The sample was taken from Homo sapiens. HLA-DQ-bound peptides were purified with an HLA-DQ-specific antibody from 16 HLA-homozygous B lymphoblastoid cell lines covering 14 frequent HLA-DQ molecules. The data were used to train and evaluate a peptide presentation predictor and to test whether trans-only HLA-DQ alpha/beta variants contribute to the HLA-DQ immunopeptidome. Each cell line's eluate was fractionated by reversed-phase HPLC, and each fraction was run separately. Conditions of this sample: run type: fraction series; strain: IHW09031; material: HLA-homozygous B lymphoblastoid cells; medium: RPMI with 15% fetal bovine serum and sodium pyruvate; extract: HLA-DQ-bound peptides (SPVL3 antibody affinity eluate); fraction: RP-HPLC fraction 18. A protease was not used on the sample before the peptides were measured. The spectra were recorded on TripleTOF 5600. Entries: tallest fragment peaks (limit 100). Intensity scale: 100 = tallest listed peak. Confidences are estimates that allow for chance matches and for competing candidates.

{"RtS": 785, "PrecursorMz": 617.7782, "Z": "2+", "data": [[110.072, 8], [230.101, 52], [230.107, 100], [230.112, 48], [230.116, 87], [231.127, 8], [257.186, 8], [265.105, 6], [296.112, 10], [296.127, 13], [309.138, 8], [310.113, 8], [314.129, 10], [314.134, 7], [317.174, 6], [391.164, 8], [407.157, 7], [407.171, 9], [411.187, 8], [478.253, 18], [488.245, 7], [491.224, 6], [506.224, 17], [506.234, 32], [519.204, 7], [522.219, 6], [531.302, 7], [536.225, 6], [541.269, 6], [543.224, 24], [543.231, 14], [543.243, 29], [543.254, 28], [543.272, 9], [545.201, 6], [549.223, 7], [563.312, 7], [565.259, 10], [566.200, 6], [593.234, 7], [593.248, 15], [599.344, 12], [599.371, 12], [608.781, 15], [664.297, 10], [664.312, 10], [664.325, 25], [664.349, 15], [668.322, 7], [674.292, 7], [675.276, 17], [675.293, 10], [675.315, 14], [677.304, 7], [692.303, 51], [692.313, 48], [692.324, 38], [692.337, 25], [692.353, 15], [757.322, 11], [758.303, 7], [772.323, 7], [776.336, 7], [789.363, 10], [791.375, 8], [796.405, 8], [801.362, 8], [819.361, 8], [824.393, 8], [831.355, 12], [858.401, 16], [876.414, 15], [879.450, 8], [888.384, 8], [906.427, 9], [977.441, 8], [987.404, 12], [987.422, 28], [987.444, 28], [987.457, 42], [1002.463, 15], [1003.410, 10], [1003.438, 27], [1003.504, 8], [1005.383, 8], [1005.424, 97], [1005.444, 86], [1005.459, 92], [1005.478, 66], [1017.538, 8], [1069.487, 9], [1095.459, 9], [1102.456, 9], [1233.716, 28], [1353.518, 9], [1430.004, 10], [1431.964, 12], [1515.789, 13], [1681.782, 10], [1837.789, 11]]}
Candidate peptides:
1. WPDHGVPSEPGG - 0.99
Precursor error: +0.3 ppm
Matched intensity: 20%
Protein match: Tyrosine-protein phosphatase non-receptor type 6 (PTPN6, P29350)
Protein positions: 417-428
Protein's organism: Homo sapiens
Precursor neutral mass: 1233.542 Da
Peaks accounted for: 230.112 y3+ +PGG; 543.243 y6+ +PSE; 536.225 b4+; 593.248 b5+ +G; 692.313 b6+ +V; 789.363 b7+ +P; 876.414 b8+ +S; 1005.444 b9+ +E; 674.292 b6-H2O+; 858.401 b8-H2O+; 987.422 b9-H2O+; 565.259 a5+; 664.325 a6+; 977.441 a9+; 608.781 prec-H2O++; 110.072 H immonium